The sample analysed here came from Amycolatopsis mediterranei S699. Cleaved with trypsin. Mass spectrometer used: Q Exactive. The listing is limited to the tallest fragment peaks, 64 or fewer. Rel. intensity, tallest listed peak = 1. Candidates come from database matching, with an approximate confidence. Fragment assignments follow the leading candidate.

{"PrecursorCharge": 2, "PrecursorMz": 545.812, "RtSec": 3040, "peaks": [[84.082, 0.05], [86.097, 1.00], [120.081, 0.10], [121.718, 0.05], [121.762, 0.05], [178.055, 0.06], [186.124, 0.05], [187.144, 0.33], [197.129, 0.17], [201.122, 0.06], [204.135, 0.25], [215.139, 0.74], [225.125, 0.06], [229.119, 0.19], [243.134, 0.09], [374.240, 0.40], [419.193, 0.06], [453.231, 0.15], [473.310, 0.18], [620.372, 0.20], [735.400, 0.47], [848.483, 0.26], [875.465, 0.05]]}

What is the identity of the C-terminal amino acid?
Lysine, symbol K.

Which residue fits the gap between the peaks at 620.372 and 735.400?
The match is aspartate (D): gap 115.028, residue mass 115.027.

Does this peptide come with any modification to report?
None.

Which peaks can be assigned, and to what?
y2 +GK = 204.135; y4 +GI = 374.240; y5 +V = 473.310; y6 +F = 620.372; y7 +D = 735.400; y8 +L = 848.483; b2 +EL = 243.134; y2-H2O = 186.124; b2-H2O = 225.125; b4-H2O = 453.231; a2 = 215.139; int. LD-CO = 201.122; int. LD = 229.119; int. DFVG = 419.193; imm. K-NH3 = 84.082; imm. L/I = 86.097; imm. F = 120.081

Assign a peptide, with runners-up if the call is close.
  ELLDFVGIGK: 0.99

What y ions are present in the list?
y2, y4, y5, y6, y7 and y8.

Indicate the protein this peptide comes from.
Branched-chain amino acid ABC transporter ATPase (RAM_31495, A0A9R0UBE2), residues 135 to 144.

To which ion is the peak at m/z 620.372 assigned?
The ion at m/z 620.372 is y6, corresponding to the last 6 residues (FVGIGK), charge 1+.